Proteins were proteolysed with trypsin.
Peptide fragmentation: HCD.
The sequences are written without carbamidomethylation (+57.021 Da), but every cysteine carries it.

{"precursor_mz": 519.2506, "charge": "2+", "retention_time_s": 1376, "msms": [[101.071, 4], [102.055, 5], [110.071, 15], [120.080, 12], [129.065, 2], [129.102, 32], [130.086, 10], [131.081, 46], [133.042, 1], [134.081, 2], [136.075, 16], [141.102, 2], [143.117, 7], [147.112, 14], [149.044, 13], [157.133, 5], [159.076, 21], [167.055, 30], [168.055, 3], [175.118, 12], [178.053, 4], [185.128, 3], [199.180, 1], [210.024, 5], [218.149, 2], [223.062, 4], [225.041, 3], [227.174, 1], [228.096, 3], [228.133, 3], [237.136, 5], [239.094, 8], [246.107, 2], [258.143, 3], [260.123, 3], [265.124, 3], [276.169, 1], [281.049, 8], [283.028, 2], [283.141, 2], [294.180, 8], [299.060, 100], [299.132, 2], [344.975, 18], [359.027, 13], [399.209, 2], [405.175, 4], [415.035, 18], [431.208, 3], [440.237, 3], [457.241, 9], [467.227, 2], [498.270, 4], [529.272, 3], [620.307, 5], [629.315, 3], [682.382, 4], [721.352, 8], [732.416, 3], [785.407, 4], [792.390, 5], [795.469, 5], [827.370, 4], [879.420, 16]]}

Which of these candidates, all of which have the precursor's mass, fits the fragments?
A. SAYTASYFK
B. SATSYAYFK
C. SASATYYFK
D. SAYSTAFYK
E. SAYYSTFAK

(C)

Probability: 99%
Ion assignments: 120.080 [Imm-F], 129.102 [y1-H2O], 130.086 [y1-NH3], 131.081 [a2], 136.075 [Imm-Y], 147.112 [y1], 159.076 [b2], 228.096 [b3-H2O], 246.107 [b3], 260.123 [internal SAT], 276.169 [y2-H2O], 294.180 [y2], 299.132 [b4-H2O], 431.208 [y7-H2O^2+], 457.241 [y3], 620.307 [y4], 721.352 [y5], 792.390 [y6], 879.420 [y7]